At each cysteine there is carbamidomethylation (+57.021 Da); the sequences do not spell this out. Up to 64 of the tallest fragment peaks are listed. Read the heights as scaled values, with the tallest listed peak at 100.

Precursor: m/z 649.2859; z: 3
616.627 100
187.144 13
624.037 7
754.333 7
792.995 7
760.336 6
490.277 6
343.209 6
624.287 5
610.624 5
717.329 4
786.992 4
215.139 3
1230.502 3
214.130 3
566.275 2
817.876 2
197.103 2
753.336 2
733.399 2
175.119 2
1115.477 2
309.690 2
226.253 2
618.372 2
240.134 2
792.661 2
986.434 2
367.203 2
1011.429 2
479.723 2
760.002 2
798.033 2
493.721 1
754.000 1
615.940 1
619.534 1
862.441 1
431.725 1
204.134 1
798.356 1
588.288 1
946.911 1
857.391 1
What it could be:
1) GRPGYGEAS(+79.97)EEDKFPAR, firm, 99%
Mods: phosphorylation on S9 | Molecular formula: C80H121N24O31P | Explained intensity: 66% | Bond coverage: 9 of 16 | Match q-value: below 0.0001 | Neutral mass: 1944.836 Da
Matched peaks:
616.627 100 "p-H3PO4+++"
187.144 13 "unassigned"
624.037 7 "unassigned"
754.333 7 "unassigned"
792.995 7 "unassigned"
760.336 6 "unassigned"
490.277 6 "y(4)"
343.209 6 "y(3)"
624.287 5 "unassigned"
610.624 5 "unassigned"
717.329 4 "b(7)"
786.992 4 "unassigned"
215.139 3 "unassigned"
1230.502 3 "b(12)-H3PO4"
214.130 3 "b(2)"
566.275 2 "y(10)-H3PO4++"
817.876 2 "y(15)-H3PO4++"
197.103 2 "b(2)-NH3"
753.336 2 "b(14)-H3PO4++"
733.399 2 "y(6)"
175.119 2 "y(1)"
1115.477 2 "b(11)-H3PO4"
309.690 2 "y(5)++"
226.253 2 "unassigned"
618.372 2 "y(5)"
240.134 2 "unassigned"
792.661 2 "unassigned"
986.434 2 "b(10)-H3PO4"
367.203 2 "y(6)++"
1011.429 2 "unassigned"
479.723 2 "unassigned"
760.002 2 "unassigned"
798.033 2 "unassigned"
493.721 1 "b(10)-H3PO4++"
754.000 1 "unassigned"
615.940 1 "unassigned"
619.534 1 "unassigned"
862.441 1 "y(7)"
431.725 1 "y(7)++"
204.134 1 "unassigned"
798.356 1 "unassigned"
588.288 1 "b(6)"
946.911 1 "unassigned"
857.391 1 "b(9)-H3PO4"

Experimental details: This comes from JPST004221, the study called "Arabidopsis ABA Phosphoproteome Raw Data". Sampled organism(s): Arabidopsis thaliana. Recorded for this sample: strain: Col-0; genotype: wild type; material: shoot; treatment: abscisic acid (ABA); dose: 50 µM; time: 90 min; extract: phosphopeptide enrichment (HAMMOC). Digestion was done with trypsin. Which instrument and fragmentation? Q Exactive and HCD.